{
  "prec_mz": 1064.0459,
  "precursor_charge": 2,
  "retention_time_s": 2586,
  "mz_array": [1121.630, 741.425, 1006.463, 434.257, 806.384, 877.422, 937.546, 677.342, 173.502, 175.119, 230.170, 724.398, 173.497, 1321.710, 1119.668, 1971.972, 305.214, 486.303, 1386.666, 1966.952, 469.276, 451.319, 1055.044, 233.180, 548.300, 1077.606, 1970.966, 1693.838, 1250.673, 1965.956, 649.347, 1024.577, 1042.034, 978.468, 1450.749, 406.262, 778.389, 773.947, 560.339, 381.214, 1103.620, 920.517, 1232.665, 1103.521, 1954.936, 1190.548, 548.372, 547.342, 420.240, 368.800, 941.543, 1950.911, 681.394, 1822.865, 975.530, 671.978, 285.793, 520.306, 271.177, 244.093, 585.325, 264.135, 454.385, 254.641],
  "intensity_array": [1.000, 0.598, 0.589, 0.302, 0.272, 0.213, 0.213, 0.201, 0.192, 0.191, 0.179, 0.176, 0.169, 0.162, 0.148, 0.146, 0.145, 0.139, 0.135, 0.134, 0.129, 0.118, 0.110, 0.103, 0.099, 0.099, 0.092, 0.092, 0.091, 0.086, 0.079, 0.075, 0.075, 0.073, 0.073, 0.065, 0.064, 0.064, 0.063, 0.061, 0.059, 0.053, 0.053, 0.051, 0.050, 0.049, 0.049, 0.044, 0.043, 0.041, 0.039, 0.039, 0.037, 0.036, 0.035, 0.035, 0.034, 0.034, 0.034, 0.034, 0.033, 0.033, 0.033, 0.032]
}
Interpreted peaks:
y11: 1121.630
y7: 741.425
b6: 1006.463
b1: 434.257
b4: 806.384
b5: 877.422
y9: 937.546
b3: 677.342
y1: 175.119
y7-NH3: 724.398
y13: 1321.710
whole tag: 305.214
y4: 486.303
b10: 1386.666
y9^2: 469.276
prec-H2O^2: 1055.044
b2: 548.300
y16: 1693.838
y12: 1250.673
a3: 649.347
y10: 1024.577
a6: 978.468
y14: 1450.749
a1: 406.262
a4: 778.389
int(PSPV): 381.214
y11-H2O: 1103.620
y9-NH3: 920.517
y12-H2O: 1232.665
b7: 1103.521
b8: 1190.548
b15-NH3: 1822.865
a2: 520.306
y2-NH3: 271.177
int(NE): 244.093
Call: [+304.2071]-ENEEAEPSPVPGTPTLR (almost certain, 99%)
PTMs: a TMTpro tag on the N-terminus | Elemental formula: C85[13C]7H148N22[15N]2O33 | Intensity explained: 72% | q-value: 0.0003 | Protein's organism: Rattus norvegicus

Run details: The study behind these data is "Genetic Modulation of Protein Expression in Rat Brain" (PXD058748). The sample is from Rattus norvegicus. Sample details: material: whole brain. Digestion was done with trypsin. Fragmentation: HCD; instrument: Orbitrap Fusion.